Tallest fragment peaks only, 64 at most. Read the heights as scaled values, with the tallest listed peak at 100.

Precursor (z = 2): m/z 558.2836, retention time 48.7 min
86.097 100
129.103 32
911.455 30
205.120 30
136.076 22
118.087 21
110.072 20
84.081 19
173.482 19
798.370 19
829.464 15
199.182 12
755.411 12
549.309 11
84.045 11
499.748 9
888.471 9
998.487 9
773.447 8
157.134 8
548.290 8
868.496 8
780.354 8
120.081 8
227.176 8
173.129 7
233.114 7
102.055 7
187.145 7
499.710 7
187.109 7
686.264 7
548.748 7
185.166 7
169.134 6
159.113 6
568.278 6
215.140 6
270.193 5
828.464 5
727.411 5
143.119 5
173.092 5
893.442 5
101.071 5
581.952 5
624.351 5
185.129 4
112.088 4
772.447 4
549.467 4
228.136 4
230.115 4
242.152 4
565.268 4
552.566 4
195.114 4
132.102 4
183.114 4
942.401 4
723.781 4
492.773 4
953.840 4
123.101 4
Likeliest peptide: TLDHTTEISV [99%]
Elemental formula: C47H78N12O19
Calculated mass: 1114.5506 Da
Mass error: +1.8 ppm
Matched intensity: 46%
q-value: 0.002
Protein: Dystrobrevin beta (DTNB, O60941)
Protein positions: 69-78
Organism: Homo sapiens
Peaks accounted for: 86.097 = imm L/I; 911.455 = b8+; 205.120 = y2+; 118.087 = y1+; 110.072 = imm H; 798.370 = b7+; 84.045 = imm E-H2O; 499.748 = b9++; 998.487 = b9+; 548.290 = y5+; 780.354 = b7-H2O+; 102.055 = imm E; 187.145 = a2+; 187.109 = y2-H2O+; 568.278 = b5+; 215.140 = b2+; 893.442 = b8-H2O+

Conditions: The sample originates from Homo sapiens. The sample: run type: fraction series; strain: SK-N-MC expressing HLA-A*02:01; material: cells; health: Ewing sarcoma; treatment: interferon gamma; dose: 100 IU/mL; time: 24 h; extract: HLA class I peptides (bb7.2 immunoprecipitation); fraction: 5. The peptides went into the measurement without being digested by a protease. Mass spectrometer: Orbitrap Fusion. Fragmentation method: HCD.